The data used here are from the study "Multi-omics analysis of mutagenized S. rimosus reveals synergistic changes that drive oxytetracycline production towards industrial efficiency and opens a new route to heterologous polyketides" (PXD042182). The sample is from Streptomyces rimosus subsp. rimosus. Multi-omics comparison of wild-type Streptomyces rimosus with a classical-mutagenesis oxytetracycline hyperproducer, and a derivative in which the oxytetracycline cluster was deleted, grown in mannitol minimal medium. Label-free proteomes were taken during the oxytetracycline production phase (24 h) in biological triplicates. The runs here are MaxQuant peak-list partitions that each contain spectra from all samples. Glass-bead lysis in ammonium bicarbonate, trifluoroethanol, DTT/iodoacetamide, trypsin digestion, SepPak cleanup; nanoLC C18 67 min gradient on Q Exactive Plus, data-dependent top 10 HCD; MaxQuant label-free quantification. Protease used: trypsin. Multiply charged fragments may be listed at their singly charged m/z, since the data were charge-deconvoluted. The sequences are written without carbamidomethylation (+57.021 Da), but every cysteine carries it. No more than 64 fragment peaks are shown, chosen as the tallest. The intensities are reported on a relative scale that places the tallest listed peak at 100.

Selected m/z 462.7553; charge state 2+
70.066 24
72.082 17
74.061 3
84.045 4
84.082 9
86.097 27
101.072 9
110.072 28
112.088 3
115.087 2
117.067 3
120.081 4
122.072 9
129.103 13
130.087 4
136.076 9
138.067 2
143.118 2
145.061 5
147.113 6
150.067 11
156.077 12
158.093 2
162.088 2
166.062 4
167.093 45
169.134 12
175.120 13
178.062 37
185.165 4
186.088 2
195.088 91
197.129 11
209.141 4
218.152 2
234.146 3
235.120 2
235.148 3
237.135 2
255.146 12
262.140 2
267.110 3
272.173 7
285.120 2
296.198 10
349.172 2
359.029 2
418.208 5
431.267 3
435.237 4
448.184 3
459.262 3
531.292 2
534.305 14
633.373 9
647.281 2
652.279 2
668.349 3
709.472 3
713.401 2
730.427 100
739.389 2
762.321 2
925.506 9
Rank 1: GHPVVYPR
Match confidence: 0.99
PTMs: none
Error: -1.8 ppm
Share of listed intensity explained: 65%
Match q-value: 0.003
Taxon: Streptomyces rimosus
Measured neutral mass: 923.496 Da
Peptide ends: one end was not made by the enzyme
Order not fixed by the main ion series: G1-H2
Fragment ions: 175.120: y1 +R; 272.173: y2 +P; 435.237: y3 +Y; 534.305: y4 +V; 633.373: y5 +V; 730.427: y6 +P; 195.088: b2 +GH; 158.093: y1-NH3; 255.146: y2-NH3; 418.208: y3-NH3; 713.401: y6-NH3; 167.093: a2; 169.134: PV-CO internal; 197.129: PV internal; 235.120: HP internal; 296.198: PVV internal; 459.262: PVVY internal; 70.066: immonium P; 72.082: immonium V; 110.072: immonium H; 112.088: immonium R-NH3; 136.076: immonium Y